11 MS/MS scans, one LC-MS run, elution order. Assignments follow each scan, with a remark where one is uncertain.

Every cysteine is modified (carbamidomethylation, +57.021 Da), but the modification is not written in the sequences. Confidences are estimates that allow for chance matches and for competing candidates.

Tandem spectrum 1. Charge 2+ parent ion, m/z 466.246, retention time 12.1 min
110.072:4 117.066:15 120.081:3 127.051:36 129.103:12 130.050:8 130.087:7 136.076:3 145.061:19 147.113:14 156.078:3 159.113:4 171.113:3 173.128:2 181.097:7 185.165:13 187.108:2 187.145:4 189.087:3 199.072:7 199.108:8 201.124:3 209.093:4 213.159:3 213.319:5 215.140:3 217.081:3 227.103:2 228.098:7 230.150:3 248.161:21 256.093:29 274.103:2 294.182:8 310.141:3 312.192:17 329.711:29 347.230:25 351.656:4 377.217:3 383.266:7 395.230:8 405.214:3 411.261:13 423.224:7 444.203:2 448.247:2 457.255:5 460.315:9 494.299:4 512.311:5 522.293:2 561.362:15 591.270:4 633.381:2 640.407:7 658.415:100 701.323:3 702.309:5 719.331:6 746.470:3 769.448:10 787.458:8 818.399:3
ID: LVQFCHK - 90%
Modified residues: only the fixed ones
Matched intensity: 14%
Bond coverage: 5 of 6
Precursor neutral mass: 930.477 Da
Identified fragments:
m/z 110.072: H immonium
m/z 120.081: F immonium
m/z 129.103: y1-H2O
m/z 130.087: y1-NH3
m/z 147.113: y1
m/z 185.165: a2
m/z 213.159: b2
m/z 351.656: y5-NH3^2
m/z 444.203: y3
m/z 591.270: y4
m/z 702.309: y5-NH3
m/z 719.331: y5
m/z 818.399: y6
Likely co-fragmented peptide: GSEPTIVTK (2+, m/z 466.26): b2 145.061, y2 248.161, b3 274.103, y3 347.230, y4 460.315, y5 561.362, y6 658.415, y7 787.458

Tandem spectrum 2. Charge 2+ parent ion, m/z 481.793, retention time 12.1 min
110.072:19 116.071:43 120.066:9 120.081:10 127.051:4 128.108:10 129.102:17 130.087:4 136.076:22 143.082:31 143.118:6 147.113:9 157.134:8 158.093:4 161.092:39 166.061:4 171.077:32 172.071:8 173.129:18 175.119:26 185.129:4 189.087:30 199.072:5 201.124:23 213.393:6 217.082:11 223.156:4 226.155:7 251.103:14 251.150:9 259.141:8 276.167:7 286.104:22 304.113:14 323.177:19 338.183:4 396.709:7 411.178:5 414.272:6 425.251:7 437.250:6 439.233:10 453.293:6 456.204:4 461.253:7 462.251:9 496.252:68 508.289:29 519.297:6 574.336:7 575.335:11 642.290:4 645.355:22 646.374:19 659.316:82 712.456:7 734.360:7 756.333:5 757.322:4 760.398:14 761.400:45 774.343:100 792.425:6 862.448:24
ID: LHAVQPLGK - 70%; alternatively KLFLTANR - 10%
The evidence is split between these peptides.
Precursor neutral mass: 961.571 Da
Identified fragments under the best match:
m/z 110.072: H immonium
m/z 129.102: y1-H2O
m/z 130.087: y1-NH3
m/z 147.113: y1
m/z 223.156: a2
m/z 251.150: b2
m/z 414.272: y4
m/z 425.251: y8^2
m/z 646.374: b6
Likely co-fragmented peptide: STDYGYTR (2+, m/z 481.71): y1 175.119, b2 189.087, y2 276.167, b3 304.113, y3 439.233, y4 496.252, y5 659.316, y6 774.343

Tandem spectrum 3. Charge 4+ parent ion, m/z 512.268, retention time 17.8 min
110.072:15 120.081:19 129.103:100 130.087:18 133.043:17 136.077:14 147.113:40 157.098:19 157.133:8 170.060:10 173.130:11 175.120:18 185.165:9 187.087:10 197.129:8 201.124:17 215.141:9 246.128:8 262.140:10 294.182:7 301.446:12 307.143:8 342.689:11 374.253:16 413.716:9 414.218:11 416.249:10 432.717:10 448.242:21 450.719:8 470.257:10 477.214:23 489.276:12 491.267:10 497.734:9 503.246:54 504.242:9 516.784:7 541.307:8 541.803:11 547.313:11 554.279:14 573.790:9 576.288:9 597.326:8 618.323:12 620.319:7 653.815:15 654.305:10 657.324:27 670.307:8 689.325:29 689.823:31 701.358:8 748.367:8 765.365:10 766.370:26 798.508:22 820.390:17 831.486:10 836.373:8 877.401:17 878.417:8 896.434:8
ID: KLM[Oxidation]HQTALLGTAM[Oxidation]EDARK - 90%
Modified residues: oxidation on M3 and oxidation on M13
Matched intensity: 29%
Bond coverage: 8 of 17
Precursor neutral mass: 2045.043 Da
Identified fragments:
m/z 110.072: H immonium
m/z 129.103: y1-H2O
m/z 130.087: y1-NH3
m/z 147.113: y1
m/z 374.253: y3
m/z 413.716: b7^2
m/z 470.257: b8^2
m/z 489.276: y4
m/z 497.734: y9^2
m/z 554.279: y10^2
m/z 597.326: b11-NH3^2
m/z 618.323: y5
m/z 701.358: y6-CH4SO
m/z 765.365: y6

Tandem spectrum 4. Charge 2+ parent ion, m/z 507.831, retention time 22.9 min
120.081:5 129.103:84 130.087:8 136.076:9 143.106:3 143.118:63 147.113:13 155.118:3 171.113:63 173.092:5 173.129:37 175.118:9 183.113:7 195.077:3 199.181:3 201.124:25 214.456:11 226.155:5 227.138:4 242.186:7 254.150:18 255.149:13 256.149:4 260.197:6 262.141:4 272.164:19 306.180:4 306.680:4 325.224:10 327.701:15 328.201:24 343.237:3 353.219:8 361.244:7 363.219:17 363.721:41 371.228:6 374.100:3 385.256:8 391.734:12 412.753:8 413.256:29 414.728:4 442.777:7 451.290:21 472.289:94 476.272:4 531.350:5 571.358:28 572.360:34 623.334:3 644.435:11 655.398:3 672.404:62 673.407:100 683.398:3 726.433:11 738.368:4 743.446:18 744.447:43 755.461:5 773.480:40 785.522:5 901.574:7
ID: IKEIAVTIK - 90%
Modified residues: none
Matched intensity: 21%
Bond coverage: 7 of 8
Precursor neutral mass: 1013.647 Da
Identified fragments:
m/z 129.103: y1-H2O
m/z 130.087: y1-NH3
m/z 147.113: y1
m/z 242.186: b2
m/z 260.197: y2
m/z 343.237: a3
m/z 353.219: b3-H2O
m/z 361.244: y3
m/z 371.228: b3
m/z 442.777: y8-NH3^2
m/z 451.290: y8^2
m/z 531.350: y5
m/z 644.435: y6
m/z 755.461: b7
m/z 773.480: y7
m/z 901.574: y8

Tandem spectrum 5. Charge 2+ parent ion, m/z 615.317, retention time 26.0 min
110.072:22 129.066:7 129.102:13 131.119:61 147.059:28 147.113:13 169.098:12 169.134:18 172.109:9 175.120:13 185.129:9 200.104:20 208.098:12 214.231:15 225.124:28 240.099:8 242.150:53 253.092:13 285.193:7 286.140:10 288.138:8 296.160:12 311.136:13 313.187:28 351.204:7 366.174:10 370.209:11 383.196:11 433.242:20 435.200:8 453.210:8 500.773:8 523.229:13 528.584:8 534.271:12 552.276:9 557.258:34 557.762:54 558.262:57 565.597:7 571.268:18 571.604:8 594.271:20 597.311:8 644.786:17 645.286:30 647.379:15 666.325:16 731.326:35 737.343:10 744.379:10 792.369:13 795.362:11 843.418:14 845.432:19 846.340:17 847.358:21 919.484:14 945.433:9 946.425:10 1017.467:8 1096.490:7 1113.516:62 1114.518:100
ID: VGEVTFVDAHR - 90%
Modified residues: none
Matched intensity: 8%
Bond coverage: 5 of 10
Precursor neutral mass: 1228.619 Da
Identified fragments:
m/z 110.072: H immonium
m/z 129.102: a2
m/z 175.120: y1
m/z 286.140: b3
m/z 597.311: y5
m/z 744.379: y6
m/z 845.432: y7
Likely co-fragmented peptide: HDLSVNEEGSQTISAQK (3+, m/z 614.97): y1 147.113, b2 253.092, y4 433.242, b4 453.210, b5 552.276, b6 666.325, b7 795.362, y9 919.484

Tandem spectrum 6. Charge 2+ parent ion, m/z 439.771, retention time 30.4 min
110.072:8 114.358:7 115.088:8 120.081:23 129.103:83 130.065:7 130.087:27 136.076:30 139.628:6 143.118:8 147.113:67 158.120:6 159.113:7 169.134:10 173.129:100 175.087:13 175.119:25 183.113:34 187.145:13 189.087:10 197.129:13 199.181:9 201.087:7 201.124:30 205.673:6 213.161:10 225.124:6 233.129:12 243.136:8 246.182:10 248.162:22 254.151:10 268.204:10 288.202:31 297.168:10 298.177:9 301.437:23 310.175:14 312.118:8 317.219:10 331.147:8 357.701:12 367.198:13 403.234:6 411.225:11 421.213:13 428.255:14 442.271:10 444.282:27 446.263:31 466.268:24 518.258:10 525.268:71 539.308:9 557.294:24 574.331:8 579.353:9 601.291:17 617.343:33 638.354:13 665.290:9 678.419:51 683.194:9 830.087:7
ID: TVVLVGYK - 99%
Modified residues: none
Matched intensity: 41%
Bond coverage: 6 of 7
Precursor neutral mass: 877.527 Da
Identified fragments:
m/z 129.103: y1-H2O
m/z 130.087: y1-NH3
m/z 136.076: Y immonium
m/z 147.113: y1
m/z 173.129: a2
m/z 183.113: b2-H2O
m/z 201.124: b2
m/z 225.124: y4-NH3^2
m/z 310.175: y2
m/z 367.198: y3
m/z 466.268: y4
m/z 579.353: y5
m/z 678.419: y6

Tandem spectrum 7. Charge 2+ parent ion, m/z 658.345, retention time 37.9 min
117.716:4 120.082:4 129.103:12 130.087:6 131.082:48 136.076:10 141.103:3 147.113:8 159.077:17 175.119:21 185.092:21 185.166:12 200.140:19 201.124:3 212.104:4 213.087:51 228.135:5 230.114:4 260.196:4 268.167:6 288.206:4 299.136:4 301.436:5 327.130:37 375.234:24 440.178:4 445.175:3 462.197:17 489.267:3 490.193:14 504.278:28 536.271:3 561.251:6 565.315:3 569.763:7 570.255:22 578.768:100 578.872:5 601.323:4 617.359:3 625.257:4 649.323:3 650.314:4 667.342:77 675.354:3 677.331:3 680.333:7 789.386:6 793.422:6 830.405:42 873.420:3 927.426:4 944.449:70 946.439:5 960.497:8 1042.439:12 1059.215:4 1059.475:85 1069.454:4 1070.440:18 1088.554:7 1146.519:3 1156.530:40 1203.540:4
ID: NLQDDLKDNIK - 90%
Modified residues: none
Matched intensity: 8%
Bond coverage: 7 of 10
Precursor neutral mass: 1314.675 Da
Identified fragments:
m/z 129.103: y1-H2O
m/z 130.087: y1-NH3
m/z 147.113: y1
m/z 200.140: a2
m/z 228.135: b2
m/z 260.196: y2
m/z 489.267: y4
m/z 536.271: y9-NH3^2
m/z 601.323: y10^2
m/z 617.359: y5
m/z 960.497: y8
m/z 1088.554: y9

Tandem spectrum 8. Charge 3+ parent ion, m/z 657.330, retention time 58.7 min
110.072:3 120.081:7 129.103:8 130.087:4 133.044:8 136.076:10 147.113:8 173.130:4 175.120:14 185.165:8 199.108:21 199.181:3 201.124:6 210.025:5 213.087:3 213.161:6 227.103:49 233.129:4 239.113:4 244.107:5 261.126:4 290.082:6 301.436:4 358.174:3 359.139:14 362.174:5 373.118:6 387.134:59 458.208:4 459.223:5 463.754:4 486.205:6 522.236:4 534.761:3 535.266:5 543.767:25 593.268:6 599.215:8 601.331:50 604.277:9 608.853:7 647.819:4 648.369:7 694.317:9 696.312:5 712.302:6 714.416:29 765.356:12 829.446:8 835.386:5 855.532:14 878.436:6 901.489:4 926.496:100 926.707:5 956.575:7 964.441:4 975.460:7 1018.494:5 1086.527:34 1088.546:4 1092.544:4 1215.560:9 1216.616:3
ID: ISYGGM[Oxidation]APVTVLATATCNK - 90%
Modified residues: oxidation on M6
Matched intensity: 14%
Bond coverage: 8 of 18
Precursor neutral mass: 1968.968 Da
Identified fragments:
m/z 129.103: y1-H2O
m/z 130.087: y1-NH3
m/z 133.044: C(cam) immonium
m/z 136.076: Y immonium
m/z 147.113: y1
m/z 173.130: a2
m/z 201.124: b2
m/z 522.236: y4
m/z 593.268: y5
m/z 694.317: y6
m/z 696.312: b7
m/z 765.356: y7
m/z 878.436: y8
m/z 975.460: b10-H2O
m/z 1092.544: b11

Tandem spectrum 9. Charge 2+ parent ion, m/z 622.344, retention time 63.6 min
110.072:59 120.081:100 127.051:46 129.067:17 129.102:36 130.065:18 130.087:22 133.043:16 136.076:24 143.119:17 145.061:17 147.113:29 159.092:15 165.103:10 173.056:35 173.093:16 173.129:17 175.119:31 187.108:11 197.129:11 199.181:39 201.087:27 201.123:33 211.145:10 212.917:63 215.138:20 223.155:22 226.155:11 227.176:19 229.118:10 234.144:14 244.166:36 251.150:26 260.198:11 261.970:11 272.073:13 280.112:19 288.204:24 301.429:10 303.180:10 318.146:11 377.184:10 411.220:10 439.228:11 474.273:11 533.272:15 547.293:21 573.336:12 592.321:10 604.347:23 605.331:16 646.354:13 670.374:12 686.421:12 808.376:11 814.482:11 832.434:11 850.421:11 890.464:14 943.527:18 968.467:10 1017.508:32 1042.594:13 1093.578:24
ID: LIANWLTEQR - 90%
Modified residues: none
Matched intensity: 14%
Bond coverage: 6 of 9
Precursor neutral mass: 1242.673 Da
Identified fragments:
m/z 159.092: W immonium
m/z 175.119: y1
m/z 199.181: a2
m/z 227.176: b2
m/z 303.180: y2
m/z 533.272: y4
m/z 646.354: y5
m/z 832.434: y6
m/z 1017.508: y8

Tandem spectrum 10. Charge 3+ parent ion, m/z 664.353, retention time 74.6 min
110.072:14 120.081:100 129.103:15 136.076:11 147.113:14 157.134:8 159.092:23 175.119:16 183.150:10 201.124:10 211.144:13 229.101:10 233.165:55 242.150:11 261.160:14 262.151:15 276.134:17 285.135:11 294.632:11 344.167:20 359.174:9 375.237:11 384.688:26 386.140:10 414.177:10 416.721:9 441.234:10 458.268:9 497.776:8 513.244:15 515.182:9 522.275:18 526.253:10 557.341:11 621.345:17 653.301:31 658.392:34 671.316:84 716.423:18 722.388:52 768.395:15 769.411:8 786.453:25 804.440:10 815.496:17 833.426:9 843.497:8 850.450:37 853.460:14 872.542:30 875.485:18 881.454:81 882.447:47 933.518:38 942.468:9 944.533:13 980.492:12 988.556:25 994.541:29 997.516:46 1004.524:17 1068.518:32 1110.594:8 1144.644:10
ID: HFEVSAPLIFQTVM[Oxidation]ISR - 99%
Modified residues: oxidation on M14
Matched intensity: 67%
Bond coverage: 14 of 16
Precursor neutral mass: 1990.037 Da
Identified fragments:
m/z 110.072: H immonium
m/z 120.081: F immonium
m/z 175.119: y1
m/z 183.150: int(PL-CO)
m/z 201.124: int(TV)
m/z 211.144: int(PL)
m/z 233.165: int(IF-CO)
m/z 261.160: int(IF)
m/z 262.151: y2
m/z 276.134: int(FQ)
m/z 285.135: b2
m/z 375.237: y3
m/z 384.688: b7^2
m/z 414.177: b3
m/z 416.721: y7-H2O^2
m/z 441.234: b8^2
m/z 497.776: b9^2
m/z 513.244: b4
m/z 522.275: y4
m/z 557.341: y5-CH4SO
m/z 621.345: y5
m/z 653.301: b6-H2O
m/z 658.392: y6-CH4SO
m/z 671.316: b6
m/z 722.388: y6
m/z 786.453: y7-CH4SO
m/z 833.426: y7-NH3
m/z 850.450: y7
m/z 853.460: a8
m/z 881.454: b8
m/z 933.518: y8-CH4SO
m/z 980.492: y8-NH3
m/z 994.541: b9
m/z 997.516: y8
m/z 1110.594: y9

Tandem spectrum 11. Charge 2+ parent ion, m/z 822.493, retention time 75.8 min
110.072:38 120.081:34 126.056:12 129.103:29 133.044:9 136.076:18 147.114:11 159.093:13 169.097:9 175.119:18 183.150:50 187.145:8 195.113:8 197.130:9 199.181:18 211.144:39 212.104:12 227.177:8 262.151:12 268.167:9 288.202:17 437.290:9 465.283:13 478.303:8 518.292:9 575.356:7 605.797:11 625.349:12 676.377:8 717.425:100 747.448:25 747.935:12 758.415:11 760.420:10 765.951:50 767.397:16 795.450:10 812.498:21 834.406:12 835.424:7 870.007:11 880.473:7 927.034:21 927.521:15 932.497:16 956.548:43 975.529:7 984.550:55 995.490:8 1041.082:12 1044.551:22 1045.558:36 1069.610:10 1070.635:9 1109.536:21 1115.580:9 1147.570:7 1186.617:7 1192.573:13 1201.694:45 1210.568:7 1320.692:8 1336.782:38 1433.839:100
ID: LPPPAVLPLLEELSR - 99%
Modified residues: none
Matched intensity: 38%
Bond coverage: 7 of 14
Precursor neutral mass: 1642.971 Da
Identified fragments:
m/z 175.119: y1
m/z 183.150: a2
m/z 211.144: b2
m/z 262.151: y2
m/z 268.167: int(PAV)
m/z 478.303: int(PPAVL)
m/z 575.356: b6
m/z 717.425: y13^2
m/z 765.951: y14^2
m/z 956.548: y8
m/z 1336.782: y12
m/z 1433.839: y13

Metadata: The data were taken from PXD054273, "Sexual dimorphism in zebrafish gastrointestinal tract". Source organism: Danio rerio. Experimental condition: material: gastrointestinal tract. Digestion enzyme: trypsin. The peptide ions were fragmented by HCD; the mass spectrometer was Q Exactive HF.